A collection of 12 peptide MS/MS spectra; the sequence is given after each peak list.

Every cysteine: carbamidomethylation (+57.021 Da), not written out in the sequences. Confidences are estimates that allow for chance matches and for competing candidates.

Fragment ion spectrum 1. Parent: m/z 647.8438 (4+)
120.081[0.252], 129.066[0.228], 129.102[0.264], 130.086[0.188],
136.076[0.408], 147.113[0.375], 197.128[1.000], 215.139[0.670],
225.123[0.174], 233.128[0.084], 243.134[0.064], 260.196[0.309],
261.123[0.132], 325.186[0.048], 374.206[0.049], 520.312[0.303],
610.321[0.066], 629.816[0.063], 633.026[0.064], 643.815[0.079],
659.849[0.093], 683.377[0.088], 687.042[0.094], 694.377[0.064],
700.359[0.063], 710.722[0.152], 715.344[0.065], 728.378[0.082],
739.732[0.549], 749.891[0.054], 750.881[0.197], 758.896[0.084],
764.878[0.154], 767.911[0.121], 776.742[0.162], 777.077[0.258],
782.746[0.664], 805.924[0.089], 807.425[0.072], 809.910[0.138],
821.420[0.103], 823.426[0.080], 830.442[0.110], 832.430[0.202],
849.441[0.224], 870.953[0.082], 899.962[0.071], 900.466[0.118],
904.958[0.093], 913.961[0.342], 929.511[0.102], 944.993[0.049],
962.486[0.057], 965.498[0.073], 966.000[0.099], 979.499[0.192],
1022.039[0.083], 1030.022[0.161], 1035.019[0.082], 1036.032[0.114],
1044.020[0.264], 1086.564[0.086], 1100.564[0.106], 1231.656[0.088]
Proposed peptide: EIESAYGVRDRGNVIVFYPYLK, 90%
Observed mass: 2587.346 Da; Residues whose order the peaks leave open: E1-I2, Y6-I15, P19-Y20
What each peak is:
y1	147.113
y2	260.196
y4	520.312
y5	683.377
y6	830.442
y7	929.511
y17 3+	687.042
y18 3+	710.722
y19 3+	739.732
y20 3+	782.746
b2	243.134
b18 2+	1035.019
y1-H2O	129.102
y1-NH3	130.086
b2-H2O	225.123
b11-H2O 2+	629.816
b13-H2O 2+	715.344
b14-H2O 2+	764.878
b15-H2O 2+	821.420
b16-H2O 2+	870.953
a2	215.139
int. YP-CO	233.128
int. YP	261.123
int. PYL	374.206
imm(F)	120.081
imm(Y)	136.076

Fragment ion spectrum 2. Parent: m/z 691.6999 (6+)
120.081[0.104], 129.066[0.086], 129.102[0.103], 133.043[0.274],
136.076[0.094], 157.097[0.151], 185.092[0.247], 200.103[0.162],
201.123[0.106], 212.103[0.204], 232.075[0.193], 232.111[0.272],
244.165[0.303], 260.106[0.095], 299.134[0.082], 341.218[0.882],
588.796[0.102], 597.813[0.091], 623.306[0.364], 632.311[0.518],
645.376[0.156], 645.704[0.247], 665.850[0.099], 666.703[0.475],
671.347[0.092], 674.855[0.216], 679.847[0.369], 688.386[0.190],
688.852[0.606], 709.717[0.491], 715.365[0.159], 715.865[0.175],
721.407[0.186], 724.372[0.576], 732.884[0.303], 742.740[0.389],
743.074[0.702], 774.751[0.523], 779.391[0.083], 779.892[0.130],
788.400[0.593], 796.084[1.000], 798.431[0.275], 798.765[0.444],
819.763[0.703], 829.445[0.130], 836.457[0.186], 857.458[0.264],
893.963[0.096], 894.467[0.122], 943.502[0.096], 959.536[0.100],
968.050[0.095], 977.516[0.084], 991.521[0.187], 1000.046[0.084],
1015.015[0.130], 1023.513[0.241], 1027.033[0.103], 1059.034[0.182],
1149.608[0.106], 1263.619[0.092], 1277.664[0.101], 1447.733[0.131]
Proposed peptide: SPNPSLLHLCGSLAQLACVEPVRLQAWLTRM(+15.99)TTSPPK, 90%
Observed mass: 4144.156 Da; Residues whose order the peaks leave open: S1-P2, P4-L9, C10-G11, P21-S34, P36-K37
What each peak is:
y2	244.165
y3	341.218
y17 3+	666.703
y18 3+	709.717
y19 3+	742.740
y20 3+	796.084
y21 3+	819.763
y22 3+	857.458
b2	185.092
b3	299.134
b9	959.536
b11 2+	588.796
b12	1263.619
b12 2+	632.311
b13 2+	688.852
b14	1447.733
b14 2+	724.372
b15 2+	788.400
y1-H2O	129.102
b12-H2O 2+	623.306
b13-H2O 2+	679.847
b14-H2O 2+	715.365
b15-H2O 2+	779.391
b15-NH3 2+	779.892
a2	157.097
int. AQ	200.103
int. SL	201.123
int. PN	212.103
int. AC	232.075
int. CV-CO	232.111
int. CV	260.106
imm(C(cam))	133.043
b14-H2O 2+ iso1	715.865
y19 3+ iso1	743.074

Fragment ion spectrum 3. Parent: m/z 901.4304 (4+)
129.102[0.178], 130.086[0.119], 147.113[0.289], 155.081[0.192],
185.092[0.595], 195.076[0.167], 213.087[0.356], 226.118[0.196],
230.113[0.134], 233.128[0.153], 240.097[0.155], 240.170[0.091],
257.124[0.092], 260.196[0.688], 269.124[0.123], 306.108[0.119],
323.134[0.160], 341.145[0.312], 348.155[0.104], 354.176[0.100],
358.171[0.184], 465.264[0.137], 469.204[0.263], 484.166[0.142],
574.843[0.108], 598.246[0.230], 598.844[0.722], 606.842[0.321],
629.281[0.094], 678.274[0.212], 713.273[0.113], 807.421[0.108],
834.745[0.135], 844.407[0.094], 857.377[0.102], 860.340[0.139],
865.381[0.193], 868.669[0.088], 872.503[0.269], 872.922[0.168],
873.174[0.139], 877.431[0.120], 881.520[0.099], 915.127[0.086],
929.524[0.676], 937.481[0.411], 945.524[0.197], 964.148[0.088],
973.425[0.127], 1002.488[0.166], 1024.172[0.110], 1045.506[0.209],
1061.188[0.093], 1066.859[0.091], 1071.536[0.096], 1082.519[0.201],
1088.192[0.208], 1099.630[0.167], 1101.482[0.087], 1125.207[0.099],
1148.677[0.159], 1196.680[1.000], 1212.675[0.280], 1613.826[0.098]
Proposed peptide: DPQQEDFLQGRM(+15.99)PGNPYSSNEPGIGPLMRDIK, 99%
Observed mass: 3601.692 Da; Residues whose order the peaks leave open: D1-P2, G10-M12, P13-N15, P16-Y17, S18-E21, G23-I24, P26-D30
What each peak is:
y1	147.113
y2	260.196
y7	872.503
y8	929.524
y8 2+	465.264
y10	1099.630
y11	1196.680
y11 2+	598.844
y15	1613.826
y15 2+	807.421
y17 2+	937.481
y20 2+	1071.536
y23 3+	834.745
y24 3+	877.431
y25 3+	915.127
y26 3+	964.148
y27 3+	1002.488
y28 3+	1045.506
y29 3+	1088.192
b2	213.087
b3	341.145
b4	469.204
b5	598.246
b6	713.273
b7	860.340
b8	973.425
b9	1101.482
b15 2+	865.381
y1-H2O	129.102
y1-NH3	130.086
b2-H2O	195.076
b3-H2O	323.134
a2	185.092
int. PG	155.081
int. PQ	226.118
int. QQ	257.124
int. PGN	269.124
int. PYS	348.155
int. PQQ	354.176
int. PYSSNE	678.274

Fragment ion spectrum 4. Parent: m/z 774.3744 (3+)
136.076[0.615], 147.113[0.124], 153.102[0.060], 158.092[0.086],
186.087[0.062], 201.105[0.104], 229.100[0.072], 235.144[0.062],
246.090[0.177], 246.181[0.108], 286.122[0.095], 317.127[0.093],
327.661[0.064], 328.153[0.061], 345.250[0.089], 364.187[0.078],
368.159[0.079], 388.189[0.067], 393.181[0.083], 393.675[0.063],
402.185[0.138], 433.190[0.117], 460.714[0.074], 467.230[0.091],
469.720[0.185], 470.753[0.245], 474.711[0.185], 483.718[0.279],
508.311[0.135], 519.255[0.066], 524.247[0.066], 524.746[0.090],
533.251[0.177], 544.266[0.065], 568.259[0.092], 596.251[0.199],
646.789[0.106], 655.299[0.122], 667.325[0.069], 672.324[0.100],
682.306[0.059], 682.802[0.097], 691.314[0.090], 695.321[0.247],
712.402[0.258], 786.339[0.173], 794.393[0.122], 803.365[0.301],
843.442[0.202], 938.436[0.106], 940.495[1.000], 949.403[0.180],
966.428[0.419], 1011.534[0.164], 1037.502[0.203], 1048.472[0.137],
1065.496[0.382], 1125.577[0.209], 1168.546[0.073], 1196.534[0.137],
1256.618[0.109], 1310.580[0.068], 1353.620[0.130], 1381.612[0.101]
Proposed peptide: QMQRQMYVMNAPMGFYVVK, 99%
Observed mass: 2320.101 Da; Residues whose order the peaks leave open: Q1-R4, G14-F15
What each peak is:
y1	147.113
y2	246.181
y3	345.250
y4	508.311
y6	712.402
y7	843.442
y8	940.495
y8 2+	470.753
y9	1011.534
y10	1125.577
y11	1256.618
b4	544.266
b5	672.324
b6	803.365
b6 2+	402.185
b7	966.428
b7 2+	483.718
b8	1065.496
b8 2+	533.251
b9	1196.534
b10	1310.580
b11	1381.612
b11 2+	691.314
b5-NH3	655.299
b5-H2O 2+	327.661
b5-NH3 2+	328.153
b6-NH3	786.339
b6-H2O 2+	393.181
b6-NH3 2+	393.675
b7-NH3	949.403
b7-H2O 2+	474.711
b8-NH3	1048.472
b8-H2O 2+	524.247
b10-H2O 2+	646.789
b11-H2O 2+	682.306
b11-NH3 2+	682.802
a7	938.436
a8	1037.502
a9	1168.546
a11	1353.620
int. NA-CO	158.092
int. NA	186.087
int. PM-CO	201.105
int. PM	229.100
int. MN	246.090
int. PMG	286.122
int. MNA	317.127
int. GFY	368.159
int. PMGF	433.190
int. GFYV	467.230
int. PMGFY	596.251
int. PMGFYV	695.321
imm(Y)	136.076

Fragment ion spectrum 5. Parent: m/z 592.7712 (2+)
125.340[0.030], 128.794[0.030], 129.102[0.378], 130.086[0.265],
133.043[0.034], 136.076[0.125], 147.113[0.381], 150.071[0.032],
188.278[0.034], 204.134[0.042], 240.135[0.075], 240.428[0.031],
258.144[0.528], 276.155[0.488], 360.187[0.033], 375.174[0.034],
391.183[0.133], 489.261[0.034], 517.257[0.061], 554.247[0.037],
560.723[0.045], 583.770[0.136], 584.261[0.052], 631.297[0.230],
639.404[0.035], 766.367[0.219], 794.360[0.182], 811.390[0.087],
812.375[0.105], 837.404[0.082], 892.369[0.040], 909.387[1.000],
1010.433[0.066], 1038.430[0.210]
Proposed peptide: CRSINYDEK, 99%
Observed mass: 1183.528 Da; Residues whose order the peaks leave open: C1-I4
What each peak is:
y1	147.113
y2	276.155
y3	391.183
y4	554.247
b4	517.257
b5	631.297
b6	794.360
b7	909.387
b8	1038.430
y1-H2O	129.102
y1-NH3	130.086
y2-H2O	258.144
b7-NH3	892.369
a1	133.043
a4	489.261
a6	766.367
a8	1010.433
parent-H2O 2+	583.770
parent-NH3 2+	584.261
imm(Y)	136.076

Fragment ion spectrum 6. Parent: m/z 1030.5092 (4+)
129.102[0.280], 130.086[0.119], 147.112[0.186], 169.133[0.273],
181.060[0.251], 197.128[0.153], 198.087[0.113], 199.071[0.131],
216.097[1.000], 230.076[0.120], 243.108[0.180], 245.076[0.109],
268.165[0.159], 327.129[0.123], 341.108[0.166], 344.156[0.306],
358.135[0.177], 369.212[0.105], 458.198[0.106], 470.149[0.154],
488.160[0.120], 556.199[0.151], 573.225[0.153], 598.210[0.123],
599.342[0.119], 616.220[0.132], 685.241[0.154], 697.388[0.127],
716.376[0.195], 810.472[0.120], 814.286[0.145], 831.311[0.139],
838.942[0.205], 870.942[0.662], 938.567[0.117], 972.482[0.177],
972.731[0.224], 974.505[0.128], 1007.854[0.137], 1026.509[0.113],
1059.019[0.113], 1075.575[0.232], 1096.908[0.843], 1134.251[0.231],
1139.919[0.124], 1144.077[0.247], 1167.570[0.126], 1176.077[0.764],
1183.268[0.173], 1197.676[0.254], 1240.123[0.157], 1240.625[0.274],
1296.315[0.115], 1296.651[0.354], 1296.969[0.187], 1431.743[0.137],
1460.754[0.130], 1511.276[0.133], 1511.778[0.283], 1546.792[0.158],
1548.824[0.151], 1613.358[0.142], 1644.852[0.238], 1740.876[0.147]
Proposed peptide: SQQNDEEPVATSQLLKPHTTSSPPDM(+15.99)SPFFLRQYVK, 90%
Observed mass: 4118.008 Da; Residues whose order the peaks leave open: S1-Q2, P8-A10, S12-L15, P17-H18, T19-S22, P23-D25, M26-S27, P28-V35
What each peak is:
y1	147.112
y9	1197.676
y9 2+	599.342
y11	1431.743
y11 2+	716.376
y14	1740.876
y14 2+	870.942
y18 2+	1059.019
y20 2+	1176.077
y21 2+	1240.123
y25 2+	1460.754
y26 2+	1511.276
y26 3+	1007.854
y29 2+	1644.852
y29 3+	1096.908
y30 3+	1139.919
b2	216.097
b3	344.156
b4	458.198
b5	573.225
b7	831.311
y1-H2O	129.102
y1-NH3	130.086
y14-CH4SO 2+	838.942
y20-CH4SO 2+	1144.077
y20-NH3 2+	1167.570
b2-H2O	198.087
b2-NH3	199.071
b3-NH3	327.129
b5-NH3	556.199
b6-NH3	685.241
b7-NH3	814.286
int. PV-CO	169.133
int. PV	197.128
int. ND	230.076
int. QN	243.108
int. DE	245.076
int. PVA	268.165
int. QND	358.135
int. PVAT	369.212
int. NDEE	488.160
y21 2+ iso1	1240.625
y26 2+ iso1	1511.778

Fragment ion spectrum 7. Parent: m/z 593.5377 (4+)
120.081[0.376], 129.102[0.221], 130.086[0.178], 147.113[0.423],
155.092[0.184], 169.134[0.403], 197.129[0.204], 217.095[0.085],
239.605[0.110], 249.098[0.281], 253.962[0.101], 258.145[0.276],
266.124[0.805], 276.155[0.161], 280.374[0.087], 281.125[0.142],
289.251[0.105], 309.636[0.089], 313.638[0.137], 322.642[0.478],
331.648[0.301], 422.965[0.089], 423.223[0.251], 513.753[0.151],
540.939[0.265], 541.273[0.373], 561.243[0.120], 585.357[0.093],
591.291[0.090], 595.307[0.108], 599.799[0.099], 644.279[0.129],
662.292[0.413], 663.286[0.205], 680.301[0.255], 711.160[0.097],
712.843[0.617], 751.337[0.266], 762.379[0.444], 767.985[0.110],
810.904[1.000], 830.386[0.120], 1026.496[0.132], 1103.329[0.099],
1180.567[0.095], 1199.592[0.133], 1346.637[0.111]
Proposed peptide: HQPDTTAPVSVRGWEDATFEK, 99%
Observed mass: 2370.122 Da; Residues whose order the peaks leave open: H1-Q2, P3-D4, S10-D16, A17-T18
What each peak is:
y1	147.113
y2	276.155
y3	423.223
y5	595.307
y12 2+	712.843
y13 2+	762.379
y14 2+	810.904
y14 3+	540.939
b2	266.124
b4 2+	239.605
b6	680.301
b7	751.337
y1-H2O	129.102
y1-NH3	130.086
y2-H2O	258.145
b2-NH3	249.098
b5-H2O	561.243
b5-H2O 2+	281.125
b6-H2O	662.292
b6-H2O 2+	331.648
b8-H2O	830.386
int. PV-CO	169.134
int. PV	197.129
imm(F)	120.081
y14 3+ iso1	541.273

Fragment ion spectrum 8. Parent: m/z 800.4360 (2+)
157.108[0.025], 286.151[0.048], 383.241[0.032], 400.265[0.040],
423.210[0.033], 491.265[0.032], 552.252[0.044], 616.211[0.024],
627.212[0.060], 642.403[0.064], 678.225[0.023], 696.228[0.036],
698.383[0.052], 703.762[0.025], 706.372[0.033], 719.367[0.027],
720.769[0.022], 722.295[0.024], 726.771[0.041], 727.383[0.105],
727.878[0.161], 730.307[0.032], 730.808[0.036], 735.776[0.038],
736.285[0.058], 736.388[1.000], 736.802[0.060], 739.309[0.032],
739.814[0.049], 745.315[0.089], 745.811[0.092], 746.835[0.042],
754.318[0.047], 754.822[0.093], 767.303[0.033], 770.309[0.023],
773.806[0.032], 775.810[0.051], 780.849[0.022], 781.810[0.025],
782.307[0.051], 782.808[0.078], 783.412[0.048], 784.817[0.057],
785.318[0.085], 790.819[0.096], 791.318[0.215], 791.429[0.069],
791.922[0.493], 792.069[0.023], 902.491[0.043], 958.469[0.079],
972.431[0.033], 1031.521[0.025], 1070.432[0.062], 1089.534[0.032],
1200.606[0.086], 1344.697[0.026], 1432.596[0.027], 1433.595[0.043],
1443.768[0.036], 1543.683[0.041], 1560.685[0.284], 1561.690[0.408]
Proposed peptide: RVALEEMENKPRK, 99%
Observed mass: 1598.857 Da; Residues whose order the peaks leave open: A3-E5, M7-E8, N9-K10, P11-R12
What each peak is:
y3	400.265
y5	642.403
y7	902.491
y8	1031.521
y11	1344.697
y12	1443.768
b6	698.383
b8	958.469
b10	1200.606
b12 2+	727.383
y3-NH3	383.241
parent-H2O 2+	791.429
parent-NH3 2+	791.922

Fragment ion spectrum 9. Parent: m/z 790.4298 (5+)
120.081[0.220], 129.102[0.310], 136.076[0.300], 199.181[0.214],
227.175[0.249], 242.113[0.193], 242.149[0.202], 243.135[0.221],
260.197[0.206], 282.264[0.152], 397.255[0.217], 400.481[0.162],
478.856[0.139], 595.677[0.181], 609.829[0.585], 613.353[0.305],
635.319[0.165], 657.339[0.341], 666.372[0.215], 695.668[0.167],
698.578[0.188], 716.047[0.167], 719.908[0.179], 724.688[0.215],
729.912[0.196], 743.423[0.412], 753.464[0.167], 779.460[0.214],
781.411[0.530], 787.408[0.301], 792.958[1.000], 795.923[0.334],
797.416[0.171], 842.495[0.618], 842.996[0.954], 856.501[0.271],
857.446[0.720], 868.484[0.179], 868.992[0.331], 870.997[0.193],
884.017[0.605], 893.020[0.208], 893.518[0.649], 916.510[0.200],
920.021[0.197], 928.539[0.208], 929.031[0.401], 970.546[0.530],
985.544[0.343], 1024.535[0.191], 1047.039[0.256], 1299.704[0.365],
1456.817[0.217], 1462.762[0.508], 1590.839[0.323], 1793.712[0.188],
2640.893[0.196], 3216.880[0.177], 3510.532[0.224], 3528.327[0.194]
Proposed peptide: KLLEEQGIFLRASVVTASSGSALQYDTLISLMEHLK, 90%
Observed mass: 3947.113 Da; Residues whose order the peaks leave open: K1-E5, Q6-S13, S18-L23, D26-L28, S30-L31, M32-E33, L35-K36
What each peak is:
y2	260.197
y3	397.255
y5	657.339
y7	857.446
y8	970.546
y11	1299.704
y12	1462.762
y13	1590.839
y13 2+	795.923
y19 2+	1047.039
b5	613.353
b13 2+	743.423
b14 2+	792.958
b15 2+	842.495
b16 2+	893.020
b16 3+	595.677
b17 2+	928.539
y1-H2O	129.102
y13-NH3 2+	787.408
b7-NH3	781.411
b8-H2O	893.518
b16-H2O 2+	884.017
b17-NH3 2+	920.021
int. LL-CO	199.181
int. LL	227.175
int. LQ	242.149
int. LE	243.135
imm(F)	120.081
imm(Y)	136.076
b15 2+ iso1	842.996

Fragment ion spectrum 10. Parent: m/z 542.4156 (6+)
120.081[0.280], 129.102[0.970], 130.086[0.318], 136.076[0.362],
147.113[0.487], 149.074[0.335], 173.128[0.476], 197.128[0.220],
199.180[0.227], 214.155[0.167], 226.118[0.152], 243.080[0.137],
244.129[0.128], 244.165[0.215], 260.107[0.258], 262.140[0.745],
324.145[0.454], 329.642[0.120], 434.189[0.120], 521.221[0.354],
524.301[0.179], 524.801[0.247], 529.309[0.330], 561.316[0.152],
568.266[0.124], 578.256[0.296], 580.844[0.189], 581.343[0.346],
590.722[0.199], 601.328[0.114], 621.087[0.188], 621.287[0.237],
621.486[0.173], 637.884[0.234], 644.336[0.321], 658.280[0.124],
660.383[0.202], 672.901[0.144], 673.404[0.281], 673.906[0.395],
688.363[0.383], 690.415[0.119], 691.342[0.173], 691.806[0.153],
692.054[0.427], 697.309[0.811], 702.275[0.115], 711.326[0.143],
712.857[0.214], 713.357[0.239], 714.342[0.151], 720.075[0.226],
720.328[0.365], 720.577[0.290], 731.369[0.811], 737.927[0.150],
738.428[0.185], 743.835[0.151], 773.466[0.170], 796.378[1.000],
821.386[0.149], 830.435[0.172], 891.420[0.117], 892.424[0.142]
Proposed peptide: MQILVERFKPYCNFDKYDEDHSGDDK, 90%
Observed mass: 3248.450 Da; Residues whose order the peaks leave open: M1-Q2, I3-K9, P10-K16, Y17-D20, G23-D24
What each peak is:
y1	147.113
y2	262.140
y4	434.189
y5	521.221
y6	658.280
y6 2+	329.642
y10 2+	590.722
y17 3+	702.275
b2	260.107
y1-H2O	129.102
y1-NH3	130.086
y2-H2O	244.129
b2-NH3	243.080
int. ERFK	561.316
imm(F)	120.081
imm(Y)	136.076

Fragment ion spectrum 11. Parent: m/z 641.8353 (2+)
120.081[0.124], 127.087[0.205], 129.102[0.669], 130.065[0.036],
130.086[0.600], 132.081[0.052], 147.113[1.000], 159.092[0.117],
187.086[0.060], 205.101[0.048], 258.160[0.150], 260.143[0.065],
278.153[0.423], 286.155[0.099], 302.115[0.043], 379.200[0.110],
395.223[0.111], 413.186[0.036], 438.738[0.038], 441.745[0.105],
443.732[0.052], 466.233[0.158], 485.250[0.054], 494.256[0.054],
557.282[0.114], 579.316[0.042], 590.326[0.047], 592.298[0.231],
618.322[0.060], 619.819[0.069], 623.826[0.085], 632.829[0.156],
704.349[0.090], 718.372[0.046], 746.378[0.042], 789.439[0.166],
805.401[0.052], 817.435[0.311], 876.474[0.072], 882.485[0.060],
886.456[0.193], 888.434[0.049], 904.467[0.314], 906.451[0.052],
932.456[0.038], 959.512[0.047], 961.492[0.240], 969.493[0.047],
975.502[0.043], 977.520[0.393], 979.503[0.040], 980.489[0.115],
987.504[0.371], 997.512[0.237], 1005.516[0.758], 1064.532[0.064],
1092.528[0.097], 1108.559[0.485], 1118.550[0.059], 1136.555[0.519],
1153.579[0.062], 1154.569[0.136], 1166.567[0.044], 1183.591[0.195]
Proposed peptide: VWDRFLSTMK, 99%
Observed mass: 1281.656 Da; Residues whose order the peaks leave open: none
What each peak is:
y1	147.113
y2	278.153
y3	379.200
y4	466.233
y5	579.316
y7	882.485
y7 2+	441.745
y8	997.512
y9	1183.591
y9 2+	592.298
b2	286.155
b4	557.282
b5	704.349
b6	817.435
b7	904.467
b8	1005.516
b9	1136.555
y1-H2O	129.102
y1-NH3	130.086
y2-H2O	260.143
y8-H2O	979.503
y8-NH3	980.489
y9-NH3	1166.567
b7-H2O	886.456
b7-H2O 2+	443.732
b8-H2O	987.504
b8-H2O 2+	494.256
b9-H2O	1118.550
a2	258.160
a6	789.439
a7	876.474
a8	977.520
a9	1108.559
parent-H2O 2+	632.829
int. WD	302.115
imm(F)	120.081
imm(W)	159.092

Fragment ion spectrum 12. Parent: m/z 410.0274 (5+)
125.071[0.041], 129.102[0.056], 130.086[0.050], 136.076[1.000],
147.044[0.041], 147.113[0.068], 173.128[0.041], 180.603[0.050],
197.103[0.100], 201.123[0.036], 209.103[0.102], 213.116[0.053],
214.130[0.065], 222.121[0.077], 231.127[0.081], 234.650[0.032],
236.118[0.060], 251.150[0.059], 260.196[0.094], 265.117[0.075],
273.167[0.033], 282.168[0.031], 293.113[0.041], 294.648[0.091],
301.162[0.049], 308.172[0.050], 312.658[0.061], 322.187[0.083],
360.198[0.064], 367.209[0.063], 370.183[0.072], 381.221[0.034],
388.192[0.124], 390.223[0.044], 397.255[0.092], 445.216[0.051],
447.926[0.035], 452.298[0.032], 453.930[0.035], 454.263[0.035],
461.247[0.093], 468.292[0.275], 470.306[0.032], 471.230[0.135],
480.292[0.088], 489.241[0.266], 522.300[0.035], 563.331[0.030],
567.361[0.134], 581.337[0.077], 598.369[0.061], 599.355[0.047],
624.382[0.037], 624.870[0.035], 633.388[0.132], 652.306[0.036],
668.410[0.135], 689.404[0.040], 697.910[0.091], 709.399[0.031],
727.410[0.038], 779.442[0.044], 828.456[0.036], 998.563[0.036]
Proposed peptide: GRSSTYEVRLTQTVAHLK, 99%
Observed mass: 2045.101 Da; Residues whose order the peaks leave open: G1-R2, V8-Q12
What each peak is:
y1	147.113
y2	260.196
y3	397.255
y4	468.292
y4 2+	234.650
y5	567.361
y6	668.410
y11 2+	633.388
y12 2+	697.910
y13 2+	779.442
b2	214.130
b3	301.162
b4	388.192
b5	489.241
b6	652.306
y1-H2O	129.102
y1-NH3	130.086
y7-NH3 2+	390.223
y11-H2O 2+	624.382
y11-NH3 2+	624.870
b2-NH3	197.103
b4-H2O	370.183
b5-H2O	471.230
b5-H2O 2+	236.118
a3	273.167
a4	360.198
a5	461.247
int. TV-CO	173.128
int. TV	201.123
int. AH	209.103
int. HL	251.150
int. TY	265.117
int. YE	293.113
int. VAH	308.172
int. AHL	322.187
int. VRLT	470.306
imm(Y)	136.076

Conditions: The digest was prepared with trypsin. MS/MS on Orbitrap Exploris 480, fragmentation by HCD.